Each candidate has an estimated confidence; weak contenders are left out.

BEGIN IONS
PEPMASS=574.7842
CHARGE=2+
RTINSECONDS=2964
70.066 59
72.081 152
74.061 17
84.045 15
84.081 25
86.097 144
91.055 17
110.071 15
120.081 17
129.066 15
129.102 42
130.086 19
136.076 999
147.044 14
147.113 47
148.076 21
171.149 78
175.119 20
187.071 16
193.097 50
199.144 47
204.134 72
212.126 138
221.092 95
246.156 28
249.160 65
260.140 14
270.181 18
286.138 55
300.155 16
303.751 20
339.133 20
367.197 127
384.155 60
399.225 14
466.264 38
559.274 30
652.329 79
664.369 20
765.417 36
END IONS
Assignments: y1 = 147.113, y2 = 204.134, y3 = 367.197, y4 = 466.264, y6 = 652.329, y7 = 765.417, b2 = 221.092, b3 = 384.155, y1-H2O = 129.102, y1-NH3 = 130.086, a2 = 193.097, internal GE = 187.071, internal GEV = 286.138, internal IGE = 300.155, internal IGEV = 399.225, Imm-V = 72.081, Imm-E-H2O = 84.045, Imm-K-NH3 = 84.081, Imm-L/I = 86.097, Imm-Y = 136.076
Interpretation: YGYIGEVYGK - near certain, 99%
Bonds covered: 7 of 9
From protein: Thymidylate synthase (thyA, A0ABM9MZU8)
Measured neutral mass: 1147.554 Da
Order not shown by the fragments: Y1-G2, G5-E6

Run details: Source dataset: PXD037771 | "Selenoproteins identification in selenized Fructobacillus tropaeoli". Origin (species): Fructobacillus tropaeoli. The study examines how the lactic acid bacterium Fructobacillus tropaeoli CRL 2034 makes selenoproteins. Cells were grown with 0 or 5 ppm selenium, and their cell-free extracts were separated by size-exclusion chromatography with selenium detection by ICP-MS. The main selenium peak was then digested and analysed by shotgun proteomics. Conditions of this sample: strain: CRL 2034; material: cell-free extract; medium: MRSf; time: 24 h growth; extract: size-exclusion chromatography selenium peak fraction, trypsin digest. Proteins were digested with trypsin. Spectra were recorded on Q Exactive HF using HCD fragmentation.